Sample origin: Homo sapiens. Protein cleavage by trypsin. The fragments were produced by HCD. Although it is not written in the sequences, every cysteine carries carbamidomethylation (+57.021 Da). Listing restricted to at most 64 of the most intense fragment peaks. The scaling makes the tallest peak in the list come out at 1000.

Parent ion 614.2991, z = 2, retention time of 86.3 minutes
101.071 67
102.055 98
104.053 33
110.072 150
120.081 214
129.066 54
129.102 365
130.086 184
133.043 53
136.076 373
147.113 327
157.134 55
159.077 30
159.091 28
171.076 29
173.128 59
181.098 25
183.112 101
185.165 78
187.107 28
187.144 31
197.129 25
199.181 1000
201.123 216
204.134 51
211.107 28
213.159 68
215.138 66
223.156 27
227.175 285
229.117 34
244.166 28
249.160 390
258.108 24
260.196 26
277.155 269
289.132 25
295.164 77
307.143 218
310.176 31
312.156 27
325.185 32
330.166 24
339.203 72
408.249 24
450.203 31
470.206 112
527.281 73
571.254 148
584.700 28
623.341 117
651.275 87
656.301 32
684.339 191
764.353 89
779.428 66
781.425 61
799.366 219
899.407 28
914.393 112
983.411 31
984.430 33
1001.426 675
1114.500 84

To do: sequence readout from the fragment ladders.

From precursor m/z 614.2991 and charge 2+, the neutral mass comes to 1226.584 Da.

For the y series, read from the C-terminus and start from water plus a proton (19.018):
y1 147.113: +128.095 = K
y2 307.143: +160.030 = C(+57.02)
y3 470.206: +163.063 = Y
y4 571.254: +101.048 = T
y5 684.339: +113.085 = L/I
y6 799.366: +115.027 = possibly D
y7 914.393: +115.027 = D
y8 1001.426: +87.033 = S
y9 1114.500: +113.074 = L/I
Interval from the last y ion to the full peptide (MH+): 113.09 = L/I

Sequence with mass gaps: LLSD[115.027]LTYCK. Any L could be I.

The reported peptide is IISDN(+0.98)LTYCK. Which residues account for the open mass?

N(+0.98) accounts for the 115.027 gap (calc. 115.027).
Total: 1226.585 Da calculated, 1226.584 Da from the precursor.

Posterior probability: 99%
Explained peaks: y1-H2O = 129.10; y1-NH3 = 130.09; immonium C(cam) = 133.04; immonium Y = 136.08; y1 = 147.11; internal-IS-CO = 173.13; internal-IS-H2O = 183.11; internal-LT-CO = 187.14; internal-LT-H2O = 197.13; a2 = 199.18; internal-IS = 201.12; internal-LT = 215.14; b2 = 227.18; internal-N(+0.98)L = 229.12; y2-H2O = 289.13; y2 = 307.14; internal-N(+0.98)LT-H2O = 312.16; internal-N(+0.98)LT = 330.17; y3 = 470.21; y4 = 571.25; y5 = 684.34; y6 = 799.37; y7 = 914.39; y8-H2O = 983.41; y8 = 1001.43; y9 = 1114.50